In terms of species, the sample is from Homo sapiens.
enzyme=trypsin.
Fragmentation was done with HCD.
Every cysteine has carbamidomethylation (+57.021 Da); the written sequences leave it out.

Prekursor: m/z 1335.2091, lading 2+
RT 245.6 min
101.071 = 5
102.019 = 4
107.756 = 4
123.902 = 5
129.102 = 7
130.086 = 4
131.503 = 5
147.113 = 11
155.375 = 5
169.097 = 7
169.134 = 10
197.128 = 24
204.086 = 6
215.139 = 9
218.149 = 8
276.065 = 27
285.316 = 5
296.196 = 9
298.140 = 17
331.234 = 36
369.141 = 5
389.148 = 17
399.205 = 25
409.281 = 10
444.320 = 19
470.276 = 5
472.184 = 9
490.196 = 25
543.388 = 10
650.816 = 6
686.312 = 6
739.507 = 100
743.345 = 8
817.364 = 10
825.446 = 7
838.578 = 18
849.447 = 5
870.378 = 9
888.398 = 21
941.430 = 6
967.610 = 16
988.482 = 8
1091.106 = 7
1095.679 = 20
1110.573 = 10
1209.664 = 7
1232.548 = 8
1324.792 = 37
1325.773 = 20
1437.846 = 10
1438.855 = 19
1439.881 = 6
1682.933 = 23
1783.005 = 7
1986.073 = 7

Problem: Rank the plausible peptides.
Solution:
1. DCLTPVMAVNMLTQQEVPVVILAK [99%]

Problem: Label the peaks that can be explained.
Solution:
739.507: y7
1324.792: y12
331.234: y3
276.065: b2
399.205: internal PVMA
490.196: b4
197.128: internal PV
1682.933: y15
888.398: b8
1095.679: y10
444.320: y4
838.578: y8
389.148: b3
967.610: y9
147.113: y1
543.388: y5
409.281: internal PVVI
1437.846: y13
169.134: internal PV-CO
817.364: b7
472.184: b4-H2O
215.139: internal LT
296.196: internal VPV
870.378: b8-H2O
1232.548: b11
218.149: y2
129.102: y1-H2O
686.312: b6
101.071: immonium Q
130.086: y1-NH3

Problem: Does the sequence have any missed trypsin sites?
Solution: No missed cleavages.

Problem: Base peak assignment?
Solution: m/z 739.507 is y7: the last 7 residues (PVVILAK), charge 1+.